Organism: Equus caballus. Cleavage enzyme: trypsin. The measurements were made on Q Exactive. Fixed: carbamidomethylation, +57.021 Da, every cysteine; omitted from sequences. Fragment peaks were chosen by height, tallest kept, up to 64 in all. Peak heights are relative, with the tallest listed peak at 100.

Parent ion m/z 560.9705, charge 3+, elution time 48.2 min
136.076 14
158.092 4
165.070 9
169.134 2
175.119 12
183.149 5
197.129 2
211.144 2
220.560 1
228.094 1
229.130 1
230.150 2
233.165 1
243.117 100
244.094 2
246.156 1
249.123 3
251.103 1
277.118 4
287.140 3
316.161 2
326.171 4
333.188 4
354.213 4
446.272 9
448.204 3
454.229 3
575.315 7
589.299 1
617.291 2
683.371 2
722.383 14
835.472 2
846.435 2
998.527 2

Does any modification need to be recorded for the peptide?
No, nothing to report.

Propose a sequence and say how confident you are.
TKPIDQYIFELSAR (confidence 99%)

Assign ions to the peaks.
175.119: y1 +R
246.156: y2 +A
333.188: y3 +S
446.272: y4 +L
575.315: y5 +E
722.383: y6 +F
835.472: y7 +I
998.527: y8 +Y
230.150: b2 +TK
683.371: b6
846.435: b7 +Y
158.092: y1-NH3
229.130: y2-NH3
316.161: y3-NH3
326.171: int PID
454.229: int PIDQ
617.291: int PIDQY
136.076: immonium Y